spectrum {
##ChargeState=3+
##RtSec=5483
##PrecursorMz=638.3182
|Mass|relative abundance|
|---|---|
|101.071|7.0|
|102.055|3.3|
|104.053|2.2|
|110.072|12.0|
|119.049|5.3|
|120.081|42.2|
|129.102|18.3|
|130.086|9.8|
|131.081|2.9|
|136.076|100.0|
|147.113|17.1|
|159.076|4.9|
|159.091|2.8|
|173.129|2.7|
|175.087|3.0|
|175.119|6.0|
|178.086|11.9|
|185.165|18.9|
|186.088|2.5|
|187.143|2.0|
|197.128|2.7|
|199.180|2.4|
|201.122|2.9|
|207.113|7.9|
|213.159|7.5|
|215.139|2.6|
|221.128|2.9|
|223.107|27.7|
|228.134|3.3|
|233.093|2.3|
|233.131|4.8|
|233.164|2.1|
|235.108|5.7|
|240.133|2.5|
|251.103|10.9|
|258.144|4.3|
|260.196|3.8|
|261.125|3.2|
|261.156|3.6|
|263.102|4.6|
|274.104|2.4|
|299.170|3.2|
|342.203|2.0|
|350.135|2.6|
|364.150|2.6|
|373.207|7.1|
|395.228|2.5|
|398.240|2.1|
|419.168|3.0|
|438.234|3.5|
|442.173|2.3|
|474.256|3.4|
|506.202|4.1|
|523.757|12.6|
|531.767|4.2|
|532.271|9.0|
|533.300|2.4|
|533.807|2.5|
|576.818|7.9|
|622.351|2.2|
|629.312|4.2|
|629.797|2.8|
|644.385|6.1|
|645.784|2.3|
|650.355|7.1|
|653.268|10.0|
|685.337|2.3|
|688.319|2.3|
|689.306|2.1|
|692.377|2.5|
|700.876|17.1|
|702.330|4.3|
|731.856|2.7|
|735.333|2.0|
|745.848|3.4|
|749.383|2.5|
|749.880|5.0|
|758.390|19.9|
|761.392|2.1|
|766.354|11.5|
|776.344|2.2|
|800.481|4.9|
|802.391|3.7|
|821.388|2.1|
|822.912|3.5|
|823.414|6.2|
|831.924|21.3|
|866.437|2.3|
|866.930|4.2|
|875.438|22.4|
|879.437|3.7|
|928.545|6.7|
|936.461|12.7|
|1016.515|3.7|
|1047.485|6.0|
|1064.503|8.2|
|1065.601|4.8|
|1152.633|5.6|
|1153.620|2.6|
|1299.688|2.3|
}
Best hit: YSFDTFSHQRPC(+71.04)LLK
Estimated confidence: 0.70
Alternatives: none
Neutral mass: 1911.933 Da
Peak annotations: Q immonium (101.071), H immonium (110.072), F immonium (120.081), y1-H2O+ (129.102), y1-NH3+ (130.086), Y immonium (136.076), y1+ (147.113), y3++ (187.143), SF-CO internal (207.113), a2+ (223.107), b2-H2O+ (233.093), SF internal (235.108), b2+ (251.103), y2+ (260.196), FD internal (263.102), SFD internal (350.135), FDT internal (364.150), y8++ (533.300), y8++ 13C (533.807), y9++ (576.818), y5+ (644.385), y10++ (650.355), y11++ (700.876), y12-H2O++ (749.383), y12-NH3++ (749.880), y12++ (758.390), y6+ (800.481), y13-H2O++ (822.912), y13-NH3++ (823.414), y13++ (831.924), y14-H2O++ (866.437), y14-NH3++ (866.930), y14++ (875.438), y7+ (928.545), y8+ (1065.601), y9+ (1152.633), y10+ (1299.688)

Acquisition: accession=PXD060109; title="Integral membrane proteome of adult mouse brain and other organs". The sample is from Mus musculus. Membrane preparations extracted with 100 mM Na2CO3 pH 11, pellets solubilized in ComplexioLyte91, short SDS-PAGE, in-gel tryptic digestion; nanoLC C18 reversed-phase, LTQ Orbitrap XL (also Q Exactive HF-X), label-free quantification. Sample conditions: genotype: wild type; material: intestine; extract: integral membrane fraction (carbonate-extracted); time: adult. Proteins were proteolysed with trypsin.